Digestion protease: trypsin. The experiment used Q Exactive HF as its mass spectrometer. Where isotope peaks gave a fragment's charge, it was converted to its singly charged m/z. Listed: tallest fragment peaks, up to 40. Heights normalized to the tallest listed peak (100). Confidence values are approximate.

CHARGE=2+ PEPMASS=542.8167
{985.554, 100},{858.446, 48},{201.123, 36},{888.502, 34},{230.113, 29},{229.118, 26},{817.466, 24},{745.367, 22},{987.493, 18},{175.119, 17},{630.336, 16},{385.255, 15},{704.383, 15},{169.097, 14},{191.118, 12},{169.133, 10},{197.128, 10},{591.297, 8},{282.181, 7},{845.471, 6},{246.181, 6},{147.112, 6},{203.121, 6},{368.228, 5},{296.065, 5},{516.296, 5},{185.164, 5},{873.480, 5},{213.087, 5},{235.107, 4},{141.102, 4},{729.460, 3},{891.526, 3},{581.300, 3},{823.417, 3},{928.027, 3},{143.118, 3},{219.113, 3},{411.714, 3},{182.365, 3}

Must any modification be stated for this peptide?
The answer is no.

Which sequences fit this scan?
VPALLESEVK
Reliability: very high
Close rivals: none found

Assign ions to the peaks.
147.112: y1, 246.181: y2, 591.297: y5, 704.383: y6, 817.466: y7, 888.502: y8, 985.554: y9, 197.128: b2, 169.133: a2, 282.181: int PAL

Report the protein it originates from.
Serine/threonine-protein kinase RIO1 (Riok1, Q922Q2), residues 481 to 490.

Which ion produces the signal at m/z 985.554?
That's y9 at m/z 985.554, in other words the last 9 residues (PALLESEVK), charge 1+.

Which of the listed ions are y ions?
y1, y2, y5, y6, y7, y8 and y9.